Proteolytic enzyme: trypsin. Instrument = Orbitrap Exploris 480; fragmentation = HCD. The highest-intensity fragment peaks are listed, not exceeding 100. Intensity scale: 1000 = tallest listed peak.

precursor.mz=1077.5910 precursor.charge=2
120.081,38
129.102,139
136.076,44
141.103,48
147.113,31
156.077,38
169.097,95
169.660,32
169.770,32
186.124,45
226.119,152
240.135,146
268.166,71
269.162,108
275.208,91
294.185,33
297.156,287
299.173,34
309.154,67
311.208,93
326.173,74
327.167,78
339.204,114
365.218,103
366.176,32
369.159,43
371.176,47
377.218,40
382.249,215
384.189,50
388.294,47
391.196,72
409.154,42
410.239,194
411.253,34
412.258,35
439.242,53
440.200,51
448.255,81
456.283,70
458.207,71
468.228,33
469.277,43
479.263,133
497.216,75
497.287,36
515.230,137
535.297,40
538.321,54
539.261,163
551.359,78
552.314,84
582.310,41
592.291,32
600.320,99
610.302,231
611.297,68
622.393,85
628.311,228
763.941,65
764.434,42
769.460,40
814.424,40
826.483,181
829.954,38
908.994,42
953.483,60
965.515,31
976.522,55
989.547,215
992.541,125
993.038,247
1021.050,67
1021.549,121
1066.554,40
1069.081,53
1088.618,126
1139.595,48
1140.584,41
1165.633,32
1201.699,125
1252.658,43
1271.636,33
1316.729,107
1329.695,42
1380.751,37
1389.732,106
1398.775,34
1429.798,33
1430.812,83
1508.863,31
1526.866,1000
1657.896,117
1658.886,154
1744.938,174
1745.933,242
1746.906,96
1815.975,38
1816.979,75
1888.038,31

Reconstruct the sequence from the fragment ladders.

In neutral form, the 2+ precursor at m/z 1077.5910 has a mass of 2153.167 Da.

The y-ion series, read from the C-terminus, with a start of 19.018 (water plus a proton):
y1 147.113: +128.095 = K
y2 275.208: +128.095 = K
y3 388.294: +113.086 = L/I
y4 551.359: +163.065 = Y
y5 622.393: +71.034 = A
y6 769.460: +147.067 = F
y7 826.483: +57.023 = G
y8 989.547: +163.064 = Y
y9 1088.618: +99.071 = V
y10 1201.699: +113.081 = L/I
y11 1316.729: +115.030 = D
y12 1429.798: +113.069 = L/I
y13 1526.866: +97.068 = P
y14 1657.896: +131.030 = M
y15 1744.938: +87.042 = S
y16 1815.975: +71.037 = A
The last y ion falls 338.20 short of MH+, which corresponds to residues not identified by this step

b ladder (N-terminus first), start = proton (1.007):
b(n) 268.166: +267.159 = residues not identified by this step
b(n) 339.204: +71.038 = A
b(n) 410.239: +71.035 = A
b(n) 628.311: +218.072 = a gap that may be A + M(+15.99), or M + S (this step gives no order)
b(n) 953.483: +325.172 = residues not identified by this step
b(n) 1066.554: +113.071 = L/I
b(n) 1165.633: +99.079 = V

Reading, N- to C-terminus: [267.159 Da]AASMPLDLVYGFAYLKK (unresolved stretches are given as masses). Each L may be isoleucine.

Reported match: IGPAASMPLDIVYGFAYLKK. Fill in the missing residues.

IGP weighs 267.158, for the gap of 267.159.
Calculated mass 2153.159 Da; observed 2153.167 Da.

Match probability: 99%
Peaks accounted for: 147.113 = y(1)+, 275.208 = y(2)+, 388.294 = y(3)+, 551.359 = y(4)+, 622.393 = y(5)+, 769.460 = y(6)+, 826.483 = y(7)+, 989.547 = y(8)+, 1088.618 = y(9)+, 1201.699 = y(10)+, 1316.729 = y(11)+, 1429.798 = y(12)+, 1526.866 = y(13)+, 763.941 = y(13)++, 1657.896 = y(14)+, 1744.938 = y(15)+, 1815.975 = y(16)+, 992.541 = y(18)++, 1021.050 = y(19)++, 268.166 = b(3)+, 339.204 = b(4)+, 410.239 = b(5)+, 628.311 = b(7)+, 953.483 = b(10)+, 1066.554 = b(11)+, 1165.633 = b(12)+, 129.102 = y(1)-H2O+, 1508.863 = y(13)-H2O+, 479.263 = b(6)-H2O+, 610.302 = b(7)-H2O+, 311.208 = a(4)+, 600.320 = a(7)+, 1069.081 = precursor-NH3++, 141.103 = int. PA-CO, 169.097 = int. PA, 226.119 = int. GPA, 240.135 = int. PAA, 297.156 = int. GPAA, 326.173 = int. PLD, 327.167 = int. PAAS, 458.207 = int. PAASM, 538.321 = int. PLDIV, 120.081 = imm(F), 136.076 = imm(Y), 993.038 = y(18)++ M+1, 1021.549 = y(19)++ M+1, 1658.886 = y(14)+ M+1, 1745.933 = y(15)+ M+1, 1816.979 = y(16)+ M+1